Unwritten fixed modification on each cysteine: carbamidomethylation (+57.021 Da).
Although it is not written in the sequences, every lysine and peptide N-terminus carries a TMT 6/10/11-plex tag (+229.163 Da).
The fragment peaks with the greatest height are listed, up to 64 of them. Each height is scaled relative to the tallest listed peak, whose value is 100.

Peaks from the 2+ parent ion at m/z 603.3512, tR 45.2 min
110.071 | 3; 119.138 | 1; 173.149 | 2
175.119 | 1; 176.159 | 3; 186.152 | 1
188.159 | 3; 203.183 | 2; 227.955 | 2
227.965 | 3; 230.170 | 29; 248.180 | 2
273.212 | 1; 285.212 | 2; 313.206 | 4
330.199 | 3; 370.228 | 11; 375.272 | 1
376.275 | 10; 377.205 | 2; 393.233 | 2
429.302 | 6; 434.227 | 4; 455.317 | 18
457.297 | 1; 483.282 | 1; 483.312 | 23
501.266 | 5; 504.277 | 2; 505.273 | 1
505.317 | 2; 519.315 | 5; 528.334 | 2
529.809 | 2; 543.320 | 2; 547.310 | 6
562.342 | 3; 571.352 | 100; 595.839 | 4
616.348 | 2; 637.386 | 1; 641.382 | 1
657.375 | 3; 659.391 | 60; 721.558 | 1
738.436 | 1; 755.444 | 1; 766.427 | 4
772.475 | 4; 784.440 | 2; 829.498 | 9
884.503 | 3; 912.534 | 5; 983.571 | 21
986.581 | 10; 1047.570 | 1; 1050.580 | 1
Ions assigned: y1 +K 376.28, y2 +E 505.32, y3 +G 562.34, y4 +P 659.39, y4^2 330.20, y5 +I 772.48, y6 +G 829.50, b1 +M[+15.9949] 377.21, b2 +G 434.23, b3 +I 547.31, y4-H2O 641.38, y5-NH3 755.44, b2-CH4SO 370.23, b3-CH4SO 483.31, b5-CH4SO 637.39, b6-CH4SO 766.43, a3 519.32, p-CH4SO^2 571.35, tag ion 230.17
Top hit: M[+15.9949]GIPGEK
Estimated confidence: very high, 99%
Mods: oxidation on M1 | Elemental formula: C47[13C]8H94N10[15N]2O15S | Calculated monoisotopic mass: 1204.6891 Da | Precursor mass error: -1.1 ppm | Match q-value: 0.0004 | Residues the ladder does not order: none

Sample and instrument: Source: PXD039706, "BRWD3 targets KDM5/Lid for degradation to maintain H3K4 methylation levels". Taxonomy: Drosophila melanogaster. Recorded for this sample: material: embryos; time: 18-24 h after egg laying; extract: anti-HA immunoprecipitation; mixed conditions: BRWD3-HA IP and Oregon-R control IP, 3 replicates each. Proteins were subjected to digestion with trypsin. Fragmentation was carried out by HCD, with Orbitrap Fusion as the instrument.